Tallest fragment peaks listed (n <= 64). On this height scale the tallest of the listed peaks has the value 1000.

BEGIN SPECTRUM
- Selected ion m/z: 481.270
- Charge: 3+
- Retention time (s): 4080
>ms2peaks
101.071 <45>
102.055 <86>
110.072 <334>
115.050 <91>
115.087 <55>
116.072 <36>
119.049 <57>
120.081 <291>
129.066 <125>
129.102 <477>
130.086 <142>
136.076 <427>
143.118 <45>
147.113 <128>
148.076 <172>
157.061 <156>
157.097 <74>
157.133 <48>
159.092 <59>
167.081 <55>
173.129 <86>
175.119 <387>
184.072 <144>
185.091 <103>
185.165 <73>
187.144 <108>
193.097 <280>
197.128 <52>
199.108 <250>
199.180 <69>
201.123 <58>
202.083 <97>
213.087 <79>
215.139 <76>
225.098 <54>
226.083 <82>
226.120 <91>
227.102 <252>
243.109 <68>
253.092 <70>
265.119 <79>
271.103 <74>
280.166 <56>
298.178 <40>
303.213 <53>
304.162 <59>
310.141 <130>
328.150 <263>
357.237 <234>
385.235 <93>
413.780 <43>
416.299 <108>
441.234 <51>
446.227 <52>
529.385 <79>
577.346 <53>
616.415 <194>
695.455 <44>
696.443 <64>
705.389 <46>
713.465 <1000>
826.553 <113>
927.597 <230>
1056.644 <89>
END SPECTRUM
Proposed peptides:
- GGSSPETLPSLLKR 99%
Molecular formula: C62H108N18O21 | Calculated mass: 1440.7936 Da | Explained intensity: 43% | Cleavages seen: 12 of 13 | Protein: Microtubule-actin cross-linking factor 1, isoforms 1/2/3/4/5 (MACF1, Q9UPN3) | Location: 3911-3924 | Neutral mass: 1440.788 Da | Residues the ladder does not order: none
Peak labels: y6 (713.465); y1 (175.119); internal-PET (328.150); y6^2+ (357.237); y8 (927.597); y5 (616.415); b3-H2O (184.072); internal-PET-H2O (310.141); y7 (826.553); y3 (416.299); b3 (202.083); b2 (115.050); y9 (1056.644); Imm-E (102.055); y4 (529.385); b4-H2O (271.103); y6-NH3 (696.443); internal-LPS-H2O (280.166); y2 (303.213); y10^2+ (577.346); internal-PETL (441.234); y6-H2O (695.455); y7^2+ (413.780); internal-LPS (298.178)

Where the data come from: This sample is of Homo sapiens origin. Enzymatic digestion was performed using trypsin. The fragments were produced by HCD.